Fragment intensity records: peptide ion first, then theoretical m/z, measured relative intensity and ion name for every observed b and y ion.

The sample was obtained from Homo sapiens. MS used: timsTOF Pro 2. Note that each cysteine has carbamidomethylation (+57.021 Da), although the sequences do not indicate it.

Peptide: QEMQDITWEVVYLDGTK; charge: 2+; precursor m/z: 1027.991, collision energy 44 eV
248.160	33.3 [y2]
258.108	50.7 [b2]
389.149	30.7 [b3]
420.209	58.6 [y4]
517.208	53.3 [b4]
533.293	53.3 [y5]
632.234	53.3 [b5]
696.356	65.3 [y6]
745.319	58.6 [b6]
795.425	100.0 [y7]
846.366	30.7 [b7]
894.493	14.7 [y8]
1023.536	14.7 [y9]
1209.615	14.7 [y10]
1260.557	60.0 [b10]

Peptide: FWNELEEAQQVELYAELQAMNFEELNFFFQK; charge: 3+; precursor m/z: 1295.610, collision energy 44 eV
422.240	100.0 [y3]
569.308	21.7 [y4]
716.377	54.3 [y5]
819.367	47.8 [b6]
1019.447	63.0 [b8]
1462.700	26.1 [y11]

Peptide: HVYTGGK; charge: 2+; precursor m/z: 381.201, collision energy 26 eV
237.135	26.1 [b2]
261.156	36.4 [y3]
362.203	100.0 [y4]
400.198	26.1 [b3]
501.246	15.9 [b4]
525.267	52.3 [y5]
558.267	13.6 [b5]
615.289	14.8 [b6]
624.335	31.8 [y6]

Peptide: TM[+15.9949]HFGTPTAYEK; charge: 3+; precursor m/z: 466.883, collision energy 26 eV
276.155	100.0 [y2]
354.682	30.9 [y6++]
386.149	48.5 [b3]
439.219	44.3 [y3]
510.256	23.7 [y4]
533.218	45.4 [b4]
562.247	38.1 [b10++]
590.239	44.3 [b5]
611.304	75.2 [y5]
691.287	23.7 [b6]
708.356	52.6 [y6]

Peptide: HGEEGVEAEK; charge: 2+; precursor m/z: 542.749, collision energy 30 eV
195.088	6.8 [b2]
276.155	31.9 [y2]
324.130	8.1 [b3]
347.193	47.7 [y3]
453.173	27.2 [b4]
476.235	33.1 [y4]
510.194	81.2 [b5]
575.304	17.2 [y5]
609.263	78.4 [b6]
632.325	15.1 [y6]
738.305	100.0 [b7]
761.368	34.6 [y7]
809.342	88.8 [b8]
890.410	45.1 [y8]
938.385	56.3 [b9]
947.432	46.6 [y9]

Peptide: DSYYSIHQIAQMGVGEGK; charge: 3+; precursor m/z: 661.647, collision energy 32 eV
203.066	18.0 [b2]
333.177	9.2 [y3]
339.168	16.9 [y7++]
366.130	40.7 [b3]
390.198	59.7 [y4]
403.197	19.0 [y8++]
489.267	37.3 [y5]
497.717	24.7 [b8++]
529.193	3.4 [b4]
546.288	71.9 [y6]
554.259	17.6 [b9++]
589.777	14.6 [b10++]
616.225	19.7 [b5]
627.817	53.2 [y12++]
653.807	9.8 [b11++]
677.329	73.5 [y7]
684.359	9.5 [y13++]
727.875	100.0 [y14++]
729.309	14.2 [b6]
747.838	14.2 [b13++]
805.387	35.9 [y8]
809.406	90.2 [y15++]
866.368	14.2 [b7]
876.424	31.9 [y9]
890.938	25.8 [y16++]
934.454	16.3 [y17++]
989.508	14.9 [y10]
994.427	7.5 [b8]
1107.510	9.2 [b9]
1117.567	8.1 [y11]
1178.548	12.5 [b10]
1254.626	8.5 [y12]
1306.606	7.5 [b11]

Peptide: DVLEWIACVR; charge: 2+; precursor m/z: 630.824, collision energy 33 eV
215.103	26.4 [b2]
274.187	44.0 [y2]
328.187	36.0 [b3]
434.218	40.0 [y3]
457.229	80.8 [b4]
505.255	100.0 [y4]
618.339	70.4 [y5]
643.309	19.2 [b5]
756.393	22.4 [b6]
804.419	56.8 [y6]
827.430	8.8 [b7]
933.461	17.6 [y7]
1046.545	21.6 [y8]

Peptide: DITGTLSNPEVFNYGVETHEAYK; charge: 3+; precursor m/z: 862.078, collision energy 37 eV
229.118	28.4 [b2]
310.176	6.8 [y2]
324.161	14.2 [y5++]
330.166	14.8 [b3]
374.685	21.9 [y6++]
381.213	16.5 [y3]
387.187	29.3 [b4]
488.235	42.3 [b5]
488.740	14.5 [y8++]
510.256	12.3 [y4]
517.251	18.1 [y9++]
598.783	22.3 [y10++]
601.319	19.7 [b6]
647.315	16.5 [y5]
655.804	16.1 [y11++]
688.351	17.7 [b7]
729.338	21.0 [y12++]
748.362	21.9 [y6]
778.873	16.5 [y13++]
802.394	8.4 [b8]
843.394	20.0 [y14++]
877.405	23.9 [y7]
891.920	100.0 [y15++]
899.447	16.5 [b9]
948.942	33.5 [y16++]
976.473	10.3 [y8]
992.458	40.6 [y17++]
1033.495	3.5 [y9]
1049.000	21.0 [y18++]
1099.524	7.7 [y19++]
1127.558	3.5 [b11]
1128.034	17.7 [y20++]
1178.558	15.8 [y21++]
1196.558	11.3 [y10]
1310.601	3.2 [y11]
1457.670	3.2 [y12]
1556.738	7.1 [y13]

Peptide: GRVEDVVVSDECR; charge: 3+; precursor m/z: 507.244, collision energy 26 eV
328.672	27.3 [b6++]
335.150	22.9 [y2]
383.163	18.0 [y6++]
442.241	13.7 [b4]
464.192	26.2 [y3]
557.268	100.0 [b5]
579.219	27.9 [y4]
656.336	45.4 [b6]
666.251	94.0 [y5]
755.405	73.2 [b7]
765.320	58.4 [y6]
854.473	5.5 [b8]
864.388	18.6 [y7]

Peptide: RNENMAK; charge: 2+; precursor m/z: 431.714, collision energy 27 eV
218.150	23.9 [y2]
349.190	13.2 [y3]
400.194	39.0 [b3]
463.233	10.7 [y4]
514.237	100.0 [b4]
645.277	45.4 [b5]
706.319	11.7 [y6]
716.314	26.3 [b6]